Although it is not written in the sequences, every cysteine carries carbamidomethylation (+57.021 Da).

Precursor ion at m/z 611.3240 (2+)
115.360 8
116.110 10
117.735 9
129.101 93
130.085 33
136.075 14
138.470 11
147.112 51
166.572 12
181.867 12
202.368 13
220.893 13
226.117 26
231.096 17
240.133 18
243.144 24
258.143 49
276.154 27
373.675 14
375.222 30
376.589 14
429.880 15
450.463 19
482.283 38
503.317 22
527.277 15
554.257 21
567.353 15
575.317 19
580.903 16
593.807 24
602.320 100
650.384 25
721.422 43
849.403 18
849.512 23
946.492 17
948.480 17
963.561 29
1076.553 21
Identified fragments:
ion	m/z
y1-18	129.10
y1-17	130.09
y1	147.11
a2	231.10
int. NK	243.14
y2-18	258.14
y2	276.15
y3	375.22
y8^2+	482.28
y4	503.32
b5-18	554.26
parent-18^2+	602.32
y5	650.38
y6	721.42
y7	849.51
b8	946.49
y8	963.56
Possible peptides:
#1 EENKAFKVEK (0.99)
Modifications: none; Share of listed intensity explained: 65%; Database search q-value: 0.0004; From protein: Isoleucine--tRNA ligase (ileS, A5FM29); Position in protein: 439-448; Taxon: Flavobacterium johnsoniae; Precursor neutral mass: 1220.633 Da

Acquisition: Sample species: Flavobacterium johnsoniae UW101. The proteins underwent trypsin digestion. Data acquired on Orbitrap Fusion Lumos.